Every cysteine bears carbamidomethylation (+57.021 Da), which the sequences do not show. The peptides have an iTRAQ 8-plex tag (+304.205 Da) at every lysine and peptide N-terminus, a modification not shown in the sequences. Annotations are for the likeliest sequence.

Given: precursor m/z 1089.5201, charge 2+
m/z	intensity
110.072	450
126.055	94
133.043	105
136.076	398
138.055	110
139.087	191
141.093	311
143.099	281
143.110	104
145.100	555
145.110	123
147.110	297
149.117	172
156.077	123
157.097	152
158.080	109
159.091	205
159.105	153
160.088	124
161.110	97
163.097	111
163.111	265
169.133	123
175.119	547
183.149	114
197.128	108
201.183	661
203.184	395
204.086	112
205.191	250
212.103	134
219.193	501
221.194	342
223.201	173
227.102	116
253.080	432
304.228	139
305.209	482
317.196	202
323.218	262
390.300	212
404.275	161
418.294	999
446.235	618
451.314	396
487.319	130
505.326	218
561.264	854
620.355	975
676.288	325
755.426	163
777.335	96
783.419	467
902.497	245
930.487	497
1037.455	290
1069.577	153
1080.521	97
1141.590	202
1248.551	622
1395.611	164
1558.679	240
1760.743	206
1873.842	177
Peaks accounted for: 136.076 is Imm-Y, 175.119 is y1, 212.103 is int(PN), 317.196 is y3, 390.300 is a1, 418.294 is b1, 446.235 is y4, 487.319 is b2-H2O, 505.326 is b2, 561.264 is y5, 620.355 is b3, 676.288 is y6, 755.426 is a4, 777.335 is y7, 783.419 is b4, 902.497 is a5, 930.487 is b5, 1037.455 is y9, 1080.521 is p-H2O(2+), 1141.590 is b7, 1248.551 is y11, 1395.611 is y12, 1558.679 is y13, 1760.743 is y15
Assignment: LSDYFPNPYTN(+0.98)DEAAR (confidence 99%)
Modifications: deamidation on N11
Theoretical neutral mass: 2177.0220 Da
Backbone bonds with an ion: 12 of 15
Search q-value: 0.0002
Protein: Cytochrome c1, heme protein, mitochondrial (C7M84_004636, A0A3R7QSN8)
Measured neutral mass: 2177.026 Da

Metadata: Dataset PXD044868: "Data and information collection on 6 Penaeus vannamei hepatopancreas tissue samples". In terms of species, the sample is from Penaeus vannamei. The sample: material: hepatopancreas; treatment: white spot syndrome virus infection; time: 12 h post infection. Enzyme: trypsin. Instrument = Q Exactive HF.